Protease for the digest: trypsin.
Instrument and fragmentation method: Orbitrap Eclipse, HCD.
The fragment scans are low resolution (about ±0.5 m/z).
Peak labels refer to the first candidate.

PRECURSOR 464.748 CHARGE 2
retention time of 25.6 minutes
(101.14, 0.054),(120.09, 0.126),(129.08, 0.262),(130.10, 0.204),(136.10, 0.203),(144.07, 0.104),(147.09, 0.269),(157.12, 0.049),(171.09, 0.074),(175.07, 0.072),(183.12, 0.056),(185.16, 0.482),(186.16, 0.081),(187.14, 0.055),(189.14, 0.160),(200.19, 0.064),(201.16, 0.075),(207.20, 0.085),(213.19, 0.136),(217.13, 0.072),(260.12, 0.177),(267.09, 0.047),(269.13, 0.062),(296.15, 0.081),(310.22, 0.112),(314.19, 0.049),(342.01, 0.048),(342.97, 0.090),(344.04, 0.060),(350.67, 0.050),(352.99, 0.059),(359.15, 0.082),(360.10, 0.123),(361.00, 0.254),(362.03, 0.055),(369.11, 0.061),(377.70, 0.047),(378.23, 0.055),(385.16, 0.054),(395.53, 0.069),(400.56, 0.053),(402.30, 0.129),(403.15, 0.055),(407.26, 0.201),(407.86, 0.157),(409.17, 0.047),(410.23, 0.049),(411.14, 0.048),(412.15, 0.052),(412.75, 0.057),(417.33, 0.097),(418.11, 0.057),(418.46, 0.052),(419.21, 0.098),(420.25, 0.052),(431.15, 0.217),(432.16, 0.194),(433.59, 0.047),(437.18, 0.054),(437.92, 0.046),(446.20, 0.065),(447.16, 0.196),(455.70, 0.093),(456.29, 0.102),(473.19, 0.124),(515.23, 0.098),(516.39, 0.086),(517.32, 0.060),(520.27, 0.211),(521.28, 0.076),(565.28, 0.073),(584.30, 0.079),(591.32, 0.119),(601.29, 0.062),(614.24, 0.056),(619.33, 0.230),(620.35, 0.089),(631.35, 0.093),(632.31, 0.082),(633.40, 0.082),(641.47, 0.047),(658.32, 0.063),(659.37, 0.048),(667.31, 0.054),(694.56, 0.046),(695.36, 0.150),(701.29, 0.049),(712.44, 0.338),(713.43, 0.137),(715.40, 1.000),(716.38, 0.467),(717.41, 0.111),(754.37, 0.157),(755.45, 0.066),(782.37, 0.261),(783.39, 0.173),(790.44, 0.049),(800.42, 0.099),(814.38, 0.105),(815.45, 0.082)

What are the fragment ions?
712.44 → y5
147.09 → y1
129.08 → y1-H2O
782.37 → b6
619.33 → b5
520.27 → b4
136.10 → imm. Y
407.26 → y6++
189.14 → a2
695.36 → y5-NH3
713.43 → y5 13C
120.09 → imm. F
310.22 → y2
455.70 → precursor-H2O++
620.35 → b5 13C
521.28 → b4 13C
565.28 → y4
217.13 → b2
601.29 → b5-H2O
409.17 → y3

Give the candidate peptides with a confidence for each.
DTFRVYK
Probability correct: 99%

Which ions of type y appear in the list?
y1, y2, y3, y4, y5 and y6.